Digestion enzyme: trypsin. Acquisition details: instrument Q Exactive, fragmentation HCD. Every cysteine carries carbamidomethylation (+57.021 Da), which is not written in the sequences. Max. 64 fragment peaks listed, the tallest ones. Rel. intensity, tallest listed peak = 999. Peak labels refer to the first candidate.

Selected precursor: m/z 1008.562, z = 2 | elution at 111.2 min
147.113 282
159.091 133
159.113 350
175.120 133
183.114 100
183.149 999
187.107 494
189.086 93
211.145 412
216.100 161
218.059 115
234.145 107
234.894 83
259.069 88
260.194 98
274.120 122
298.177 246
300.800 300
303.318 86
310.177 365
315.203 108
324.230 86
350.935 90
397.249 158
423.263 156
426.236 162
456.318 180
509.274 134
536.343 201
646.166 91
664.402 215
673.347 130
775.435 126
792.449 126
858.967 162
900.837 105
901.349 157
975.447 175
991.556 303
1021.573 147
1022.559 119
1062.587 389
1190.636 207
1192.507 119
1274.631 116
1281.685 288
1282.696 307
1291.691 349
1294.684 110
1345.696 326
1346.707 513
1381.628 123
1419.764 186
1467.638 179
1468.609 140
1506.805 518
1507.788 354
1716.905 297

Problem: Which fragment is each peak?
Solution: 147.113: y1 +K | 310.177: y2 +Y | 423.263: y3 +L | 536.343: y4 +L | 664.402: y6 +GA | 792.449: y7 +Q | 991.556: y9 +AQ | 1062.587: y10 +A | 1190.636: y11 +Q | 1291.691: y12 +T | 1419.764: y13 +Q | 1506.805: y14 +S | 1716.905: y16 +PI | 858.967: y16++ | 187.107: b2 +SV | 397.249: b4 +LP | 775.435: y7-NH3 | 159.113: a2 | 298.177: int. PIS | 324.230: int. LPI | 426.236: int. PISQ

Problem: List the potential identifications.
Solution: SVLPISQTQAAQQGALLYK
Confidence in the match: 0.99

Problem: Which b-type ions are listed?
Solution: b2 and b4.

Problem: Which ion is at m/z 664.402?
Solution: That's y6 at m/z 664.402, in other words the last 6 residues (GALLYK), charge 1+.